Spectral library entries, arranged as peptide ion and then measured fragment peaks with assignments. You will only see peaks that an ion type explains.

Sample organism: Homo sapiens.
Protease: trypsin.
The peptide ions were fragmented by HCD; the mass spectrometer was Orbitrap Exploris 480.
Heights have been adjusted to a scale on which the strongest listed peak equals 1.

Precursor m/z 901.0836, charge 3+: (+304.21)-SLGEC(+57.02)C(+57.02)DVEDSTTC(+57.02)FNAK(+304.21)
120.081   0.19 "imm(F)"
262.085   0.12 "int TC(+57.02)"
276.064   0.28 "int C(+57.02)D"
305.214   0.26 "cleaved tag"
392.246   0.35 "b1"
436.095   0.27 "int C(+57.02)C(+57.02)D"
451.319   1.00 "y1"
505.329   0.41 "b2"
522.356   0.63 "y2"
562.351   0.23 "b3"
619.373   0.13 "y3-NH3"
636.399   0.75 "y3"
691.393   0.93 "b4"
783.467   0.59 "y4"
851.423   0.50 "b5"
943.498   0.32 "y5"
1011.455   0.19 "b6"
1044.543   0.18 "y6"
1126.480   0.83 "b7"
1225.550   0.31 "b8"
1354.590   0.16 "b9"
1355.597   0.16 "b9 isotope"
1469.611   0.15 "b10"
1470.616   0.16 "b10 isotope"
Conf.: near certain

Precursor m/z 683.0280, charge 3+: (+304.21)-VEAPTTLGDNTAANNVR
175.119   0.29 "y1"
305.214   0.33 "cleaved tag"
376.287   0.07 "a1"
404.282   0.18 "b1"
533.325   0.35 "b2"
573.309   0.18 "y5"
604.361   1.00 "b3"
644.346   0.27 "y6"
745.394   0.14 "y7"
784.450   0.18 "b5-H2O"
802.464   0.12 "b5"
859.432   0.18 "y8"
885.498   0.24 "b6-H2O"
903.505   0.13 "b6"
974.464   0.08 "y9"
1013.473   0.09 "y10-H2O"
1014.457   0.15 "y10-NH3"
1031.484   0.44 "y10"
1144.566   0.08 "y11"
Conf.: near certain

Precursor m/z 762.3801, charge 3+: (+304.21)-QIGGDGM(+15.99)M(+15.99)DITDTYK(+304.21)
136.076   0.13 "imm(Y)"
217.082   0.12 "int TD"
263.069   0.26 "int M(+15.99)D"
305.214   0.29 "cleaved tag"
405.277   0.10 "a1"
433.272   0.63 "b1"
451.319   1.00 "y1"
467.127   0.16 "int DGM(+15.99)M(+15.99)"
518.361   0.16 "a2"
546.356   0.61 "b2"
603.377   0.34 "b3"
614.382   0.60 "y2"
660.399   0.14 "b4"
715.430   0.43 "y3"
775.426   0.49 "b5"
830.456   0.48 "y4"
832.446   0.63 "b6"
913.493   0.12 "y5-H2O"
915.486   0.14 "b7-CH4SO"
931.503   0.75 "y5"
979.482   0.33 "b7"
1177.546   0.10 "b9-CH4SO"
1241.543   0.13 "b9"
Conf.: near certain

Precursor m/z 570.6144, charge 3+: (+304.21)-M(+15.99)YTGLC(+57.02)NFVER
120.081   0.15 "imm(F)"
159.076   0.12 "int TG"
175.119   0.57 "y1"
275.080   0.16 "int C(+57.02)N"
287.134   0.08 "y2-NH3"
304.161   0.18 "y2"
305.214   0.17 "cleaved tag"
403.229   0.20 "y3"
422.148   0.16 "int C(+57.02)NF"
550.297   0.29 "y4"
551.315   0.47 "b2-CH4SO"
615.312   0.44 "b2"
647.315   0.11 "y5-NH3"
664.340   0.42 "y5"
807.345   0.13 "y6-NH3"
824.370   1.00 "y6"
937.453   0.21 "y7"
994.475   0.53 "y8"
1095.523   0.19 "y9"
Conf.: near certain